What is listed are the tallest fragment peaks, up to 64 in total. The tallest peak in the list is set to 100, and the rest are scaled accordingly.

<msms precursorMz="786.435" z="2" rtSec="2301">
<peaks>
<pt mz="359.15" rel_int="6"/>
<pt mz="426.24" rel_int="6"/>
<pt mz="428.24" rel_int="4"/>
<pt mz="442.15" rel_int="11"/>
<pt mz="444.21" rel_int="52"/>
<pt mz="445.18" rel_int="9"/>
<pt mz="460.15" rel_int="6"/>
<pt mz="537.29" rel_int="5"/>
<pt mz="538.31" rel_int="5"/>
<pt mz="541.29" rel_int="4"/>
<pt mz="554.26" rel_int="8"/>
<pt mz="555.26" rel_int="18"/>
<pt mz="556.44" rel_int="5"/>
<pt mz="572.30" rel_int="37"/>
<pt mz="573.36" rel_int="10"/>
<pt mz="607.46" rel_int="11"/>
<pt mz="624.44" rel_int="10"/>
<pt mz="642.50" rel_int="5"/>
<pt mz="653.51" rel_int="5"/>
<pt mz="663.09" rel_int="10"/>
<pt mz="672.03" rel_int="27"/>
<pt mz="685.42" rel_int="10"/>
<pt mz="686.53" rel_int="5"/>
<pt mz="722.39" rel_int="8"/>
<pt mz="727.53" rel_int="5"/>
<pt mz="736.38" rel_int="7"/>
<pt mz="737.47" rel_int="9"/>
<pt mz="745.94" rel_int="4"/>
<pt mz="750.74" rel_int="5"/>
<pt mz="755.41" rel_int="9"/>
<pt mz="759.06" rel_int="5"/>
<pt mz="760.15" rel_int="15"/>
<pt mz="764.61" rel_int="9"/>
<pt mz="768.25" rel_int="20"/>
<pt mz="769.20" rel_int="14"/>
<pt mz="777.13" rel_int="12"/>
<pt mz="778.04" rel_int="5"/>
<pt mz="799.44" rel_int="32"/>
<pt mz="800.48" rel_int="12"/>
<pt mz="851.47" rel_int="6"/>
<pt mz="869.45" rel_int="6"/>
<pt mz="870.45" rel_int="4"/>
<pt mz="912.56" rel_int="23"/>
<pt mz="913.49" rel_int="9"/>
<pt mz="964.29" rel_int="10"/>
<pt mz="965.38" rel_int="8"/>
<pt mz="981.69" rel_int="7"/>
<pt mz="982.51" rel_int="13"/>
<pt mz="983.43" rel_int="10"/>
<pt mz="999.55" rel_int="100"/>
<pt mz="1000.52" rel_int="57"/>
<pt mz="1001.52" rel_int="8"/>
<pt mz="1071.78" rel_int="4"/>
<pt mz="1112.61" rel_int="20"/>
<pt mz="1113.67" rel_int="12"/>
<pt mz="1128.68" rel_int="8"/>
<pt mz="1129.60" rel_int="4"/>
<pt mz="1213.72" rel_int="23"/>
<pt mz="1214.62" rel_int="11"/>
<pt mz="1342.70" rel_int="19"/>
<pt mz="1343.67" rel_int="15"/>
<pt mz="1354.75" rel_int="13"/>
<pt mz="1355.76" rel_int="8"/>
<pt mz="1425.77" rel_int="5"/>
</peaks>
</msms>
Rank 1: TQETISINIKPEAK
P(correct): 99%
Modified residues: none | Share of listed intensity explained: 67% | Cleavages seen: 11 of 13 | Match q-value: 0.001 | Neutral mass: 1570.855 Da
Peak annotations:
| m/z | ion |
|---|---|
| 444.21 | y_4+ |
| 572.30 | y_5+ |
| 685.42 | y_6+ |
| 799.44 | y_7+ |
| 912.56 | y_8+ |
| 999.55 | y_9+ |
| 1112.61 | y_10+ |
| 1213.72 | y_11+ |
| 607.46 | y_11++ |
| 1342.70 | y_12+ |
| 672.03 | y_12++ |
| 359.15 | b_3+ |
| 460.15 | b_4+ |
| 1128.68 | b_10+ |
| 1354.75 | b_12+ |
| 1425.77 | b_13+ |
| 426.24 | y_4-H2O+ |
| 554.26 | y_5-H2O+ |
| 981.69 | y_9-H2O+ |
| 663.09 | y_12-H2O++ |
| 442.15 | b_4-H2O+ |
| 755.41 | b_7-H2O+ |
| 869.45 | b_8-H2O+ |
| 555.26 | b_5-H2O+ or y_5-NH3+ |
| 982.51 | b_9-H2O+ or y_9-NH3+ |
| 445.18 | y_4+ isotope |
| 686.53 | y_6+ isotope |
| 800.48 | y_7+ isotope |
| 913.49 | y_8+ isotope |
| 1113.67 | y_10+ isotope |
| 1129.60 | b_10+ isotope |
| 1214.62 | y_11+ isotope |
| 1343.67 | y_12+ isotope |
| 1355.76 | b_12+ isotope |

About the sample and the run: The peptides result from digestion with trypsin. Instrument: LTQ Orbitrap Velos, CID. Expect fragment mass errors of up to 0.5 m/z.